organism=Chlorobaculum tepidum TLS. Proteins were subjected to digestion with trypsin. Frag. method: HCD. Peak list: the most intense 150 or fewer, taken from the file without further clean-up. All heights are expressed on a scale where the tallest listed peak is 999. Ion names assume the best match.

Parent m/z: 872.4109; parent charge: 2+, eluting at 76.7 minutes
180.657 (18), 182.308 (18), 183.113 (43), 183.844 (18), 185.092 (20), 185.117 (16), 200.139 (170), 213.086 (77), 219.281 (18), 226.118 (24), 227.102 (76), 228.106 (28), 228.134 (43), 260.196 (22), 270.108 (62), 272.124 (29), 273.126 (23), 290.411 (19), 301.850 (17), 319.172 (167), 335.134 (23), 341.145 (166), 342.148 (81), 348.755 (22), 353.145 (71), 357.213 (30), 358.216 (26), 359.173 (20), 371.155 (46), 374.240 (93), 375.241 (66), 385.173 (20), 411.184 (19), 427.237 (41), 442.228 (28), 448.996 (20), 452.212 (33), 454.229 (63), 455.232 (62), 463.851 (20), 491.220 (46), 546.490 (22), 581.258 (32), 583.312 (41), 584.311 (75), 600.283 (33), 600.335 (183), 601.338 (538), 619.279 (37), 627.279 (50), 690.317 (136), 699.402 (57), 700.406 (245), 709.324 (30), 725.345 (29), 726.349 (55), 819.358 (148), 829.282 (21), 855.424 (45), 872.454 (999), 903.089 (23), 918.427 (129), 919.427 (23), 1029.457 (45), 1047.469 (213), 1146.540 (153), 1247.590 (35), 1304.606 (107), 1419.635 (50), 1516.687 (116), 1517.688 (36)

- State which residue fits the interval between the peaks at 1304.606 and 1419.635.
  Spacing 115.029 -> aspartate (D), residue mass 115.027.

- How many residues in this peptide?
  The peptide has 17 residues.

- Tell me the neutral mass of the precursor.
  Neutral mass: 1742.807 Da; formula: (m/z − 1.00728) × 2.

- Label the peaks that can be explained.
  319.172: y3
491.220: y5
619.279: y6
690.317: y7
819.358: y8
918.427: y9
1047.469: y10
1146.540: y11
1247.590: y12
1304.606: y13
1419.635: y14
1516.687: y15
228.134: b2
1029.457: y10-H2O
581.258: b6-NH3
200.139: a2
270.108: internal PDG
371.155: internal PDGT
919.427: y9 M+1
1517.688: y15 M+1

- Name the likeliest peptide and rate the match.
  NLPDGTVEVEAQGDSGR
How sure: 99%
Also possible: nothing close